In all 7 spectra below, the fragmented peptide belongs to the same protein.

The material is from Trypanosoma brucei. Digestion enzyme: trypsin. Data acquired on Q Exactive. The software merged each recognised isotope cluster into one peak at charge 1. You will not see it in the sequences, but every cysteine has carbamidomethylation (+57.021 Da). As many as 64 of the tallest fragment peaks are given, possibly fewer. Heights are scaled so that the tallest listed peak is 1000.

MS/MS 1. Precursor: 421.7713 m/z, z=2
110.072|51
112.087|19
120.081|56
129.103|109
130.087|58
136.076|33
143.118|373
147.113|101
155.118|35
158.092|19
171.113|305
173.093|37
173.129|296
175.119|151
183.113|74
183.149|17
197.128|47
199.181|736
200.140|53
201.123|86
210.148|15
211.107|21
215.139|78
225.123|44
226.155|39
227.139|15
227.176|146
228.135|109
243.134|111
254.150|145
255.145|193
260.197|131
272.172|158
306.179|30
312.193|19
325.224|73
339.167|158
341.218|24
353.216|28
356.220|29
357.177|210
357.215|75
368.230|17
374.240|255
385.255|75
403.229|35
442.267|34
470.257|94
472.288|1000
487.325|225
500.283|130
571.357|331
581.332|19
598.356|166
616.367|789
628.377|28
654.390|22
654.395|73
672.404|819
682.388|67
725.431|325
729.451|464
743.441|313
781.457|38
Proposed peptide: LLEINLK
Confidence: high
Fragment ions:
129.103 y1-H2O
130.087 y1-NH3
147.113 y1
199.181 a2
227.176 b2
260.197 y2
339.167 int(EIN-H2O)
341.218 int(INL)
356.220 b3
357.177 int(EIN)
357.215 y3-NH3
374.240 y3
487.325 y4
598.356 y5-H2O
616.367 y5
729.451 y6

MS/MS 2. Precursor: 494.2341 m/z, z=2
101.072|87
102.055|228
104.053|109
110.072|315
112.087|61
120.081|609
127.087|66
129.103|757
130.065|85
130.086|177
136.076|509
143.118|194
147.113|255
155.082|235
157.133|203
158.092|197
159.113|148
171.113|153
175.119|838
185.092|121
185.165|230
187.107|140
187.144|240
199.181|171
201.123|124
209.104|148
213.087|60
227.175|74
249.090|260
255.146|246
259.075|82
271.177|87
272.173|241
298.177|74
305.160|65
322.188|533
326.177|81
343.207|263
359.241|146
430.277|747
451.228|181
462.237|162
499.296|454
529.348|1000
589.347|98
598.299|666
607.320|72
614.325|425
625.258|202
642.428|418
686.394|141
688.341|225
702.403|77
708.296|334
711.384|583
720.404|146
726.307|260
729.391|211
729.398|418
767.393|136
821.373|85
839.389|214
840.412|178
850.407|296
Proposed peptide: M(+15.99)ELFEFR
Confidence: high
Fragment ions:
102.055 immonium E
104.053 immonium M
112.087 immonium R-NH3
120.081 immonium F
158.092 y1-NH3
175.119 y1
213.087 b2-CH4SO
249.090 a2
259.075 b2-H2O
305.160 y2-NH3
322.188 y2
451.228 y3
462.237 parent-CH4SO++
598.299 y4
711.384 y5

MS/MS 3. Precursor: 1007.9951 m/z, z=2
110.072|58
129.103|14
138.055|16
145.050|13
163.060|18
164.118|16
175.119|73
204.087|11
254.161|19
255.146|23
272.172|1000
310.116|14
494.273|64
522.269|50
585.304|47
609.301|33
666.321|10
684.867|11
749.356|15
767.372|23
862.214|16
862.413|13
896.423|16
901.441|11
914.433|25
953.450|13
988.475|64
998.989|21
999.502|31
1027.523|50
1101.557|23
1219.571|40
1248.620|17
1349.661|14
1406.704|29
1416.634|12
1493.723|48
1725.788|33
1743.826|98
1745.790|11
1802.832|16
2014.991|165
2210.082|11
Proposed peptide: VLDGHSGTFISTNTPTDPR
Confidence: high
Fragment ions:
110.072 immonium H
175.119 y1
254.161 y2-H2O
255.146 y2-NH3
272.172 y2
310.116 int(DGH)
494.273 a5
522.269 b5
585.304 y5
609.301 b6
666.321 b7
749.356 b8-H2O
767.372 b8
896.423 b9-H2O
901.441 y8
914.433 b9
988.475 y9
998.989 parent-H2O++
1027.523 b10
1101.557 y10
1248.620 y11
1349.661 y12
1406.704 y13
1493.723 y14
1743.826 b17
1802.832 y17
2014.991 parent

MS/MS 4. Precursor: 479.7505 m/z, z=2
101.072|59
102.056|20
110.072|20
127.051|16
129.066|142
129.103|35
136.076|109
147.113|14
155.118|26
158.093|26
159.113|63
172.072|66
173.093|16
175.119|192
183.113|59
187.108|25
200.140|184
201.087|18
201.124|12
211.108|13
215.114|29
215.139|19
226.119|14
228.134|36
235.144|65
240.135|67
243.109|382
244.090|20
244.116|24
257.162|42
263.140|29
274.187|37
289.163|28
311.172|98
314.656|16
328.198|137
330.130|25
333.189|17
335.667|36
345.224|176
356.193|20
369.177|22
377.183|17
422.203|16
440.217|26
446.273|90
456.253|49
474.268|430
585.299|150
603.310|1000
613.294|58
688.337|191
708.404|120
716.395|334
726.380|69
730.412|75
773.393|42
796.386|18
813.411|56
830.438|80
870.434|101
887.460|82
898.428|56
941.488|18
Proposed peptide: AGNIEEAVR
Confidence: high
Fragment ions:
101.072 a2
102.056 immonium E
129.066 b2
158.093 y1-NH3
172.072 int(GN)
173.093 int(EA-CO)
175.119 y1
200.140 int(NI-CO)
201.087 int(EA)
215.114 a3
228.134 int(NI)
243.109 b3
257.162 y2-NH3
274.187 y2
328.198 y3-NH3
330.130 int(EEA)
345.224 y3
356.193 b4
456.253 y4-H2O
474.268 y4
585.299 y5-H2O
603.310 y5
716.395 y6
813.411 y7-NH3
830.438 y7
870.434 y8-NH3
887.460 y8

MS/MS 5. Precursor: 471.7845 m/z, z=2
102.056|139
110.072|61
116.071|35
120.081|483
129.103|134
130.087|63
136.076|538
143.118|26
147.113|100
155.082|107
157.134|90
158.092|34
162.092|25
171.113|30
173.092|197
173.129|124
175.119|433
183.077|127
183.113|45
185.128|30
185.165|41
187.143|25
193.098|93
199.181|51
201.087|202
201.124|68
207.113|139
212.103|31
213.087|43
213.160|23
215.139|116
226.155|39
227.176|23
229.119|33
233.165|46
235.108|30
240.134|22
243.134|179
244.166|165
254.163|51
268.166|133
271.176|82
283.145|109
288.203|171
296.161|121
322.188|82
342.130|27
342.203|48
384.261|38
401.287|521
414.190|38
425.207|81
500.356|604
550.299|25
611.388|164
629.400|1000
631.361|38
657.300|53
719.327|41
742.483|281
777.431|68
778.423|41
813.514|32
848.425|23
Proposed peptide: EAIEVLIR
Confidence: high
Fragment ions:
102.056 a1
157.134 int(AI-CO)
158.092 y1-NH3
173.092 a2
175.119 y1
183.077 b2-H2O
185.128 int(AI)
185.165 int(VL-CO)
199.181 int(LI-CO)
201.087 b2
201.124 int(EV-CO)
213.160 int(VL)
215.139 int(IE-CO)
227.176 int(LI)
229.119 int(EV)
243.134 int(IE)
271.176 y2-NH3
288.203 y2
296.161 b3-H2O
342.203 int(IEV)
384.261 y3-NH3
401.287 y3
425.207 b4-H2O
500.356 y4
611.388 y5-H2O
629.400 y5
742.483 y6
813.514 y7

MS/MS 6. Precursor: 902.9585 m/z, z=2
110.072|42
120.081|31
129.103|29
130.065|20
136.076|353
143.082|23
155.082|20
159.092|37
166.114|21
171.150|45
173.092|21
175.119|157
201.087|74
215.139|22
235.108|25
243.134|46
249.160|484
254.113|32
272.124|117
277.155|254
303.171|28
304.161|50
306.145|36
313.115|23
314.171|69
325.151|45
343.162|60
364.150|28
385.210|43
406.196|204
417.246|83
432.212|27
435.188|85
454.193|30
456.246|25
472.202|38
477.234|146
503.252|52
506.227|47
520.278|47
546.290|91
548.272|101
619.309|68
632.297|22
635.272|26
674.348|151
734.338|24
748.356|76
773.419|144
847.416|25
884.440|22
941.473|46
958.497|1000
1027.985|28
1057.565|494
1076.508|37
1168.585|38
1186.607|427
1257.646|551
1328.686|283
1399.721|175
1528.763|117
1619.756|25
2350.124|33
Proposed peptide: YIEAAAEVGQVQELER
Confidence: high
Fragment ions:
136.076 immonium Y
143.082 int(AA)
173.092 int(EA-CO)
175.119 y1
201.087 int(EA)
215.139 int(IE-CO)
243.134 int(IE)
249.160 a2
254.113 int(EAA-H2O)
272.124 int(EAA)
277.155 b2
304.161 y2
314.171 int(IEA)
343.162 int(EAAA)
385.210 int(IEAA)
406.196 b3
417.246 y3
477.234 b4
520.278 y9-H2O++
546.290 y4
548.272 b5
619.309 b6
674.348 y5
748.356 b7
773.419 y6
847.416 b8
884.440 y7-NH3
941.473 y8-NH3
958.497 y8
1057.565 y9
1186.607 y10
1257.646 y11
1328.686 y12
1399.721 y13
1528.763 y14

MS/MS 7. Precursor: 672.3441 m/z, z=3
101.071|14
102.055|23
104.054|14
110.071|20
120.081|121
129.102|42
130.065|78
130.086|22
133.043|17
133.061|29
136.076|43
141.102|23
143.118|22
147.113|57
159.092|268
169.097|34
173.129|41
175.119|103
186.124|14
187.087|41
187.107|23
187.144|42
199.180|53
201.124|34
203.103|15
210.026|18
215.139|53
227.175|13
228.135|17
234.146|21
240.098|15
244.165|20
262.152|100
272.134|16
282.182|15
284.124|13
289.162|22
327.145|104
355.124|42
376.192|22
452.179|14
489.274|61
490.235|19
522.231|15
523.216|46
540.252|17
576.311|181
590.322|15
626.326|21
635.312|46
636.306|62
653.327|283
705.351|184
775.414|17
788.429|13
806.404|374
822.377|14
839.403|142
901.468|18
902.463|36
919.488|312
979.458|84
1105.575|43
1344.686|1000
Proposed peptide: QQDPALWASVLTESSINR
Confidence: high
Fragment ions:
101.071 a1
102.055 immonium E
141.102 int(PA-CO)
159.092 immonium W
169.097 int(PA)
173.129 int(SI-CO)
175.119 y1
187.107 int(SV)
187.144 int(LT-CO)
201.124 int(SI)
215.139 int(LT)
228.135 int(IN)
240.098 b2-NH3
272.134 y2-NH3
282.182 int(PAL)
284.124 int(DPA)
289.162 y2
355.124 b3-NH3
452.179 b4-NH3
489.274 y4
522.231 b5-H2O
523.216 b5-NH3
540.252 b5
576.311 y5
635.312 b6-H2O
636.306 b6-NH3
653.327 b6
705.351 y6
806.404 y7
822.377 b7-NH3
839.403 b7
901.468 y8-H2O
902.463 y8-NH3
919.488 y8
979.458 b9-H2O
1105.575 y10
1344.686 y12-H2O

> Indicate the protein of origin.
Clathrin heavy chain (Tb10.70.0830, Q38B01).